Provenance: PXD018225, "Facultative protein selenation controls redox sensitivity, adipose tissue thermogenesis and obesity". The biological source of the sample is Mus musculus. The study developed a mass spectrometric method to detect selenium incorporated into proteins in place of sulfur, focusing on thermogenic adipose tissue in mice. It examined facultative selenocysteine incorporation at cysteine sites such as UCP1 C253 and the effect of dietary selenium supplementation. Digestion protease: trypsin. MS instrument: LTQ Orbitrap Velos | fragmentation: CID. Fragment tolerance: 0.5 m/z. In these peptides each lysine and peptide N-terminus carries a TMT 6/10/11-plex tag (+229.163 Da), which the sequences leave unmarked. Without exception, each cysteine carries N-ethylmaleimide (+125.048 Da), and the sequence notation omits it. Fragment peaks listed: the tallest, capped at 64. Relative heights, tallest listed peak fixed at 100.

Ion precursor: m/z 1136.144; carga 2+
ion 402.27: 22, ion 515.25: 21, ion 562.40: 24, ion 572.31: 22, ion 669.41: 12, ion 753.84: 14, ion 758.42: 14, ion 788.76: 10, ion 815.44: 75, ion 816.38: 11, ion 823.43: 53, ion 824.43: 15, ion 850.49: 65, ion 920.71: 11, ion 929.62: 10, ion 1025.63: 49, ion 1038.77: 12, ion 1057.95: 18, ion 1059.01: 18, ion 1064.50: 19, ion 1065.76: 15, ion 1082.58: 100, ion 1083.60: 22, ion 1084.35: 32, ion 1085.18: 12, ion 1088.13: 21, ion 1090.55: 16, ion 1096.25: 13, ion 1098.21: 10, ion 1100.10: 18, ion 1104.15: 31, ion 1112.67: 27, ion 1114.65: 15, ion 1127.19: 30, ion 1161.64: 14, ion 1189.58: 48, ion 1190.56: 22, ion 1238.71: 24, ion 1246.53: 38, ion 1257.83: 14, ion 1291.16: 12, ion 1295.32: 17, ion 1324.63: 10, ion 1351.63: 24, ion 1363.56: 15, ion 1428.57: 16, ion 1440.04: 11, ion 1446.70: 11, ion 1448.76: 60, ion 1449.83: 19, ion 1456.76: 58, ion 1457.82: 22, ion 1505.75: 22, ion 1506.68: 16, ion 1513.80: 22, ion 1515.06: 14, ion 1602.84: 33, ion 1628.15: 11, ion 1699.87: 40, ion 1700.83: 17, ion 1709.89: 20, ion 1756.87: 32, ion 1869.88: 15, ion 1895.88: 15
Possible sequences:
#1 GDIGPPGPP[+15.9949]GVGPIGPVGEK 90%
Molecular formula: C97[13C]8H169N23[15N]2O30
Intensity explained: 74%
Bonds covered: 15 of 19
Protein: Collagen alpha-1(IV) chain (Col4a1, P02463)
Residues: 598-617
Measured neutral mass: 2270.273 Da
Stretches of unproven order: G1-D2, P13-I14, P16-V17, G18-E19
Ions assigned: b2 at 402.27; b3 at 515.25; y3 at 562.40; b4 at 572.31; b5 at 669.41; y14^2+ at 753.84; y5 at 758.42; y6 at 815.44; y6 iso1 at 816.38; b7 at 823.43; b7 iso1 at 824.43; y16^2+ at 850.49; y8 at 1025.63; y9-H2O at 1064.50; y9 at 1082.58; y9 iso1 at 1083.60; b10 at 1090.55; prec-H2O^2+ at 1127.19; a11 at 1161.64; b11 at 1189.58; b11 iso1 at 1190.56; y11 at 1238.71; b12 at 1246.53; y12 at 1351.63; y13 at 1448.76; y13 iso1 at 1449.83; b14 at 1456.76; b14 iso1 at 1457.82; y14 at 1505.75; y14 iso1 at 1506.68; b15 at 1513.80; y15 at 1602.84; y16 at 1699.87; y16 iso1 at 1700.83; b17 at 1709.89; y17 at 1756.87; y18 at 1869.88; b19 at 1895.88